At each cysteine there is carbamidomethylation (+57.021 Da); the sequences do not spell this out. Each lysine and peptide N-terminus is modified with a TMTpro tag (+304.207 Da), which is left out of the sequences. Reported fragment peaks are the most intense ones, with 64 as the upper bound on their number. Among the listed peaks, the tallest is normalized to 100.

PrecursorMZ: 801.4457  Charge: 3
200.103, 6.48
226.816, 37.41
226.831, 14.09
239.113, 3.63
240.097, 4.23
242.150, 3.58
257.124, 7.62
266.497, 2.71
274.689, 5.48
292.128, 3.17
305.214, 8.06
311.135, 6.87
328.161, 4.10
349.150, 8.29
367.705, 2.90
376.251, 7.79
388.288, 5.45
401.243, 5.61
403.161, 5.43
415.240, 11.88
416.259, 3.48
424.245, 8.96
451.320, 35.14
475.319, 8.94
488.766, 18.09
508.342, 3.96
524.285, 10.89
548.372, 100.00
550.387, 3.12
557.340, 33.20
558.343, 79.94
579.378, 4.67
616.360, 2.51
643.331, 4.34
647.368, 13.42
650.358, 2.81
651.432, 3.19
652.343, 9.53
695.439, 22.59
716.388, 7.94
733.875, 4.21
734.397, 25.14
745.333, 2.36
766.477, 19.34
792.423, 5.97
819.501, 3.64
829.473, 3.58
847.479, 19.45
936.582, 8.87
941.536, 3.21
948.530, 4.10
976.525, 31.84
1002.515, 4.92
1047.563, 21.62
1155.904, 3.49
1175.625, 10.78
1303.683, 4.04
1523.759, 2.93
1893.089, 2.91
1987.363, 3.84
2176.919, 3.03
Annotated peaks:
451.320  y(1)
548.372  y(2)
274.689  y(2) 2+
695.439  y(3)
766.477  y(4)
936.582  y(6)
376.251  b(1)
475.319  b(2)
647.368  b(4)
734.397  b(5)
847.479  b(6)
976.525  b(7)
1047.563  b(8)
1175.625  b(9)
1303.683  b(10)
1523.759  b(12)
716.388  b(5)-H2O
829.473  b(6)-H2O
948.530  a(7)
200.103  internal-AQ
242.150  internal-GIA
257.124  internal-QQ
292.128  internal-QY
328.161  internal-AQQ
349.150  internal-QYG
305.214  intact tag
Candidate peptides:
- AVGDSLEAQQYGIAFPK - confident
Chemical formula: C97[13C]14H174N22[15N]4O32
Theoretical neutral mass: 2401.3139 Da
Error: +0.6 ppm
Share of listed intensity explained: 55%
Bonds covered: 15 of 16
Neutral mass: 2401.315 Da
Residues whose order the peaks leave open: G3-D4

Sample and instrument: Protease for the digest: trypsin. Measurements were performed with Orbitrap Fusion Lumos as the instrument.